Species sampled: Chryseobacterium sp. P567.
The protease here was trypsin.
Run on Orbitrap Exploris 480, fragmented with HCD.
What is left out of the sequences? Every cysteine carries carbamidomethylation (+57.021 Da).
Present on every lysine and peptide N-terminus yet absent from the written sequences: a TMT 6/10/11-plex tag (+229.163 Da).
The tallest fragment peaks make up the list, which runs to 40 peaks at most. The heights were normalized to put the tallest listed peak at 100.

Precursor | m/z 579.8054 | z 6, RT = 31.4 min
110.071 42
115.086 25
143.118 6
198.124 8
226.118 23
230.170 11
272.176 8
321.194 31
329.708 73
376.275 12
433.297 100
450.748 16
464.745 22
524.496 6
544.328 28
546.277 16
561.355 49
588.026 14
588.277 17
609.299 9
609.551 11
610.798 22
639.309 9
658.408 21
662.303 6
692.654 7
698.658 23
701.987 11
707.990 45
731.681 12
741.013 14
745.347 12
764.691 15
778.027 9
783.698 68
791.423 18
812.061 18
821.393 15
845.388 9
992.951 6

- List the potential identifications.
  IYGNNHYEGPDAEHGTHVAGIIAGLPQGK
Probability: 99%

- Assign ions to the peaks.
  imm(H) (110.071) | int(PQ-CO) (198.124) | int(PQ) (226.118) | cleaved tag (230.170) | y(4)-NH3++ (321.194) | y(4)++ (329.708) | y(1) (376.275) | y(2) (433.297) | b(6)++ (464.745) | y(3)-NH3 (544.328) | b(7)++ (546.277) | y(3) (561.355) | b(8)++ (610.798) | b(9)++ (639.309) | y(4) (658.408) | b(16)+++ (662.303) | b(17)+++ (707.990) | b(18)+++ (741.013) | b(11)++ (745.347) | b(19)+++ (764.691) | b(20)+++ (783.698) | b(5) (791.423) | b(21)+++ (821.393) | b(13)++ (845.388) | b(16)++ (992.951)

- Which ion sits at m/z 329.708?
  That's y(4)++ at m/z 329.708, in other words the last 4 residues (PQGK), charge 2+.

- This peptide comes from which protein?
  Peptidase S8 (EU348_16830, A0A411DQV9, Chryseobacterium indologenes), residues 290 to 318.